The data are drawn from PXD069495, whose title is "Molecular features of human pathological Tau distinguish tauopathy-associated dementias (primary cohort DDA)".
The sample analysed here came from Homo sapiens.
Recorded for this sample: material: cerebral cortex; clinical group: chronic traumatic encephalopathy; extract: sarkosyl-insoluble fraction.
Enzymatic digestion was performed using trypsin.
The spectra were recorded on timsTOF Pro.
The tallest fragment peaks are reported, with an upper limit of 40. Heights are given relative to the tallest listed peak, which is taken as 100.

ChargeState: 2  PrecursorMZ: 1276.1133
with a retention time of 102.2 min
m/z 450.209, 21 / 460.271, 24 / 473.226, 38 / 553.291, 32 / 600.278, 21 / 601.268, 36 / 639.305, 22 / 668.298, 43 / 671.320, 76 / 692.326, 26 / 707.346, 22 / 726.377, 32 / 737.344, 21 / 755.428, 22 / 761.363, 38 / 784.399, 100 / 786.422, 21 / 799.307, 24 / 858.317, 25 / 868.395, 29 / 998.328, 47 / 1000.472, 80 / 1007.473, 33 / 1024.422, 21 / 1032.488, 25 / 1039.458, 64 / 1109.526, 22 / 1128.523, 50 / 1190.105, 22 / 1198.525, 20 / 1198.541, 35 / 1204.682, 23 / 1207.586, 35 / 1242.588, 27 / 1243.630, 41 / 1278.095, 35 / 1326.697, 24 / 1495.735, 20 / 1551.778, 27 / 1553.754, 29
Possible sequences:
1. DAWVQAIESQILASLQC(+71.04)C(+71.04)ESSK (prob. 90%)
Monoisotopic mass: 2550.2094 Da
Backbone bonds with an ion: 6 of 21
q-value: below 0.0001
From protein: Arf-GAP with GTPase, ANK repeat and PH domain-containing protein 2 (AGAP2, Q99490)
Protein's organism: Homo sapiens
Neutral mass: 2550.212 Da
Residues whose order the peaks leave open: D1-Q5, E8-S9, I11-S14, L15-K22
Peaks accounted for: 1039.458 -> y8 | 600.278 -> b5 | 671.320 -> b6 +A | 784.399 -> b7 +I | 1000.472 -> b9 +ES | 1128.523 -> b10 +Q | 1495.735 -> b14-NH3